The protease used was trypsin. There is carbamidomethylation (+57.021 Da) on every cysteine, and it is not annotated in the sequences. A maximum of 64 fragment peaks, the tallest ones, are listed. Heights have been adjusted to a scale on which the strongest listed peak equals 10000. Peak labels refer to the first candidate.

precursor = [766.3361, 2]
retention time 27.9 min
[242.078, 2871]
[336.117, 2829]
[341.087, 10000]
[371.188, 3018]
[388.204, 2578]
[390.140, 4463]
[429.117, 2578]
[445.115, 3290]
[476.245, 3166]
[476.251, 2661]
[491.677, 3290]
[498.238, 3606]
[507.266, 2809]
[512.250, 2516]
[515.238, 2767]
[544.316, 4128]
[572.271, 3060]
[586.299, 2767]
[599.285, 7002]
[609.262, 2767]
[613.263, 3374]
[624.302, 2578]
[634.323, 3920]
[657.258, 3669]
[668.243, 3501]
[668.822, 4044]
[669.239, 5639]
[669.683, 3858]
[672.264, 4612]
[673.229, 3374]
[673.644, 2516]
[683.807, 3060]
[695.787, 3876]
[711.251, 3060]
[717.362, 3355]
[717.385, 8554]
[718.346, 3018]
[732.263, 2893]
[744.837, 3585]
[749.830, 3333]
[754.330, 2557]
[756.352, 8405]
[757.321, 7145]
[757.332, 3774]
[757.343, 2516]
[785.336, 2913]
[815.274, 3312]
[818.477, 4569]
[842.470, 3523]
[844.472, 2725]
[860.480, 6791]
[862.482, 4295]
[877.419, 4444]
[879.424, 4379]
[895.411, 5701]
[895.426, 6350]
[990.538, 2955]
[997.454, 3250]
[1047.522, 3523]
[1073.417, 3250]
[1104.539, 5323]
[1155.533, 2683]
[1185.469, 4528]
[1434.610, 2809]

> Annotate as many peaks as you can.
341.087 is b2; 476.245 is y4; 586.299 is y5-18; 717.385 is y6; 757.332 is precursor-18^2; 815.274 is b7; 877.419 is y7; 1047.522 is y9; 1104.539 is y10; 1185.469 is b10; 1434.610 is y12

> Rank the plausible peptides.
PY(+79.97)SGGLCLQETAR
Certainty: very likely, 95%
Alternative assignments: PYS(+79.97)GGLCLQETAR - long shot, 5%